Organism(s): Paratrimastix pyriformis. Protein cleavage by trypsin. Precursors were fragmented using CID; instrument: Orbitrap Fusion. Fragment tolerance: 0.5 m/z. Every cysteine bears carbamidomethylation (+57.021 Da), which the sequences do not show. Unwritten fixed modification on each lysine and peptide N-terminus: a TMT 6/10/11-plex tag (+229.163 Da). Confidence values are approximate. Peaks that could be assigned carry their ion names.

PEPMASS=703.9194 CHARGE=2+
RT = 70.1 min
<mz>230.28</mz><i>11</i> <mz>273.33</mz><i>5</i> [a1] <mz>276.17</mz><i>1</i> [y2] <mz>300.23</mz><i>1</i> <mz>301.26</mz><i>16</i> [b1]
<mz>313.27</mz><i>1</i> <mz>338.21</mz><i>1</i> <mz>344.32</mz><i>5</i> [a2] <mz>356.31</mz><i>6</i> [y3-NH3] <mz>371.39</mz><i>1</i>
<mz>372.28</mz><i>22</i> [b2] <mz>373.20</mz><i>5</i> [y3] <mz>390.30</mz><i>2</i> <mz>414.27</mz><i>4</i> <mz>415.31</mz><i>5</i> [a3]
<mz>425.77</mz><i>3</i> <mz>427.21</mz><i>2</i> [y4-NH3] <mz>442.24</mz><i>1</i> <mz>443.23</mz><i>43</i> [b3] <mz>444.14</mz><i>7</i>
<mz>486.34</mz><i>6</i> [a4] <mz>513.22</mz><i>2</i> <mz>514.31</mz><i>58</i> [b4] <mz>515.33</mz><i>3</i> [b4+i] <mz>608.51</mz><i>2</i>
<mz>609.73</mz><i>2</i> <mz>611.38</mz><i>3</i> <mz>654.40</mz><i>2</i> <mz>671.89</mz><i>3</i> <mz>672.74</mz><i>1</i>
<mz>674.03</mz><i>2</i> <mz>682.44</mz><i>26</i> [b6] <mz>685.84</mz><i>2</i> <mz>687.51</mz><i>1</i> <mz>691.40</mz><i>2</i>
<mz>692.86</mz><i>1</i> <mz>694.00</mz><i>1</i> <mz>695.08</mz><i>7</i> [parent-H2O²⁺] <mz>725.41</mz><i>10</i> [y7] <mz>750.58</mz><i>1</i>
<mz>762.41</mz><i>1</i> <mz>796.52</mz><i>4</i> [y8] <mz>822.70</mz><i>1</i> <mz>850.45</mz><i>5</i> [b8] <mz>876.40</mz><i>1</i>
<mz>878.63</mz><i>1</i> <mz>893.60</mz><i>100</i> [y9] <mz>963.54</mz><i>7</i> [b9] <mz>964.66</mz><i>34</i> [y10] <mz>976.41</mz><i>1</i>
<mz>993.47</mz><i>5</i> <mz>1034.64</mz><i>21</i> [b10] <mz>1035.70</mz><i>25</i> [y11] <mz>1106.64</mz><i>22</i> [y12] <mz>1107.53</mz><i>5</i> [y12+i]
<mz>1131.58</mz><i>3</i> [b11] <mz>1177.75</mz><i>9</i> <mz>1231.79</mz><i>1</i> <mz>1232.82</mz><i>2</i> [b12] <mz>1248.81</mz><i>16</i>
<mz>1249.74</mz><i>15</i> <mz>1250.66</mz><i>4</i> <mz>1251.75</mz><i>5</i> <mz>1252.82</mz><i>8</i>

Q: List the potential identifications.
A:
  AAAAPAPALAPTR, secure, 99%